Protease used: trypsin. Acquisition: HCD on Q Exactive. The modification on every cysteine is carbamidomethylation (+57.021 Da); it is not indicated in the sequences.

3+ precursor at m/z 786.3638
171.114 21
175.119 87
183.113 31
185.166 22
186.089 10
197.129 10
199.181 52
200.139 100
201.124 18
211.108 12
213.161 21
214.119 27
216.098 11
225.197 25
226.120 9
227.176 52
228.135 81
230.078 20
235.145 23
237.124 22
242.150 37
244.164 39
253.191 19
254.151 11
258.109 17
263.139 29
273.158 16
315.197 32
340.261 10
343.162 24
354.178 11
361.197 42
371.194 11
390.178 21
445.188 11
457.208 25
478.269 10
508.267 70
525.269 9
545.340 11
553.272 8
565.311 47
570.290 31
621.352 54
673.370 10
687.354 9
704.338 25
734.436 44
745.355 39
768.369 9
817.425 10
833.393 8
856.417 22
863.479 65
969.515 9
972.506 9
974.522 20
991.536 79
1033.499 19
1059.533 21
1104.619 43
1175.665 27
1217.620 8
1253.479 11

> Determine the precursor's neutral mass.
Subtract 1.00728 from the m/z and multiply the result by 3: 2356.070 Da.

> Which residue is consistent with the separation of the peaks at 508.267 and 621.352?
Gap of 113.085 observed, consistent with residue mass 113.084 for leucine or isoleucine (L/I).

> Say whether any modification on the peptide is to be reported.
No.

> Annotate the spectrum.
- 175.119: y1
- 361.197: y2
- 508.267: y3
- 621.352: y4
- 734.436: y5
- 863.479: y6
- 991.536: y7
- 1104.619: y8
- 1175.665: y9
- 856.417: y14++
- 186.089: b3
- 445.188: b5
- 1253.479: b14
- 974.522: y7-NH3
- 214.119: int. VGG
- 371.194: int. LQE

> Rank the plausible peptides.
AGGCVGGSSMSCAALQELLFWR (0.99)